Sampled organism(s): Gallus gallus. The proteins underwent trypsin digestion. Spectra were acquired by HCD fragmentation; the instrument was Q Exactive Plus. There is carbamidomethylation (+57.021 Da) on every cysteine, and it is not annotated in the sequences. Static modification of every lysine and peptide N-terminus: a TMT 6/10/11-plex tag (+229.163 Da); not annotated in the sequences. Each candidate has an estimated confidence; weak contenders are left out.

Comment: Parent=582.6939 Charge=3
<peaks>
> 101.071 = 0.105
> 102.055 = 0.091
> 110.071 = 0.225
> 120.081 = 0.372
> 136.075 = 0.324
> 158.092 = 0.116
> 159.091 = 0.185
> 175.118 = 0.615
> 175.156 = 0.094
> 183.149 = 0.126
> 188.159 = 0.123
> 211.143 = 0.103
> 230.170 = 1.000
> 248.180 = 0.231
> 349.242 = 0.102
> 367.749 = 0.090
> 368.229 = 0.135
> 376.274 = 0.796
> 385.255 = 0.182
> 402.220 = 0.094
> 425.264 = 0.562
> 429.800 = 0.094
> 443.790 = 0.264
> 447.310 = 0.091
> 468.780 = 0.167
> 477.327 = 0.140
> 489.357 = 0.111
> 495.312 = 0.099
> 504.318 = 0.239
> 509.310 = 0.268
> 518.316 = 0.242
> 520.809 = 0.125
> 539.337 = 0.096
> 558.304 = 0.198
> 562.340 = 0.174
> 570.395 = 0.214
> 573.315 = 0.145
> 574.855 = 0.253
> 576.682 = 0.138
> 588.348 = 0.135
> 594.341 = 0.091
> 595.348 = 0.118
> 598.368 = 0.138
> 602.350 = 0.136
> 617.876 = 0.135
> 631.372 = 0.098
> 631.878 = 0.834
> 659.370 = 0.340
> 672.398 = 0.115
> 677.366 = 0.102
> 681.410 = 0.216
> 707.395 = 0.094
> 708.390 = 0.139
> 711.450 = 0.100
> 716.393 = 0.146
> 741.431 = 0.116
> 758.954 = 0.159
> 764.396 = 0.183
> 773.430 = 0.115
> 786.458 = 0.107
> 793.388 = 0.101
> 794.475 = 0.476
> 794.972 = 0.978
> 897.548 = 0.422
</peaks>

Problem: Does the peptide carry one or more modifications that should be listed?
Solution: No modification to report.

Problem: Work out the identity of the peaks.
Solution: y1 = 175.12; y3 = 385.26; y5 = 598.37; y6 = 711.45; y8 = 897.55; b2²⁺ = 367.75; b3²⁺ = 425.26; b4²⁺ = 468.78; b5²⁺ = 518.32; b6²⁺ = 574.86; b7²⁺ = 631.88; b8²⁺ = 681.41; y1-NH3 = 158.09; y3-NH3 = 368.23; b5-H2O²⁺ = 509.31; a1 = 349.24; imm. F = 120.08; cleaved tag = 230.17

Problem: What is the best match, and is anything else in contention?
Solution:
  FKDSVINVPLR (99%)

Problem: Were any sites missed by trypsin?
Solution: Cleavage was missed after K2, for a total of 1.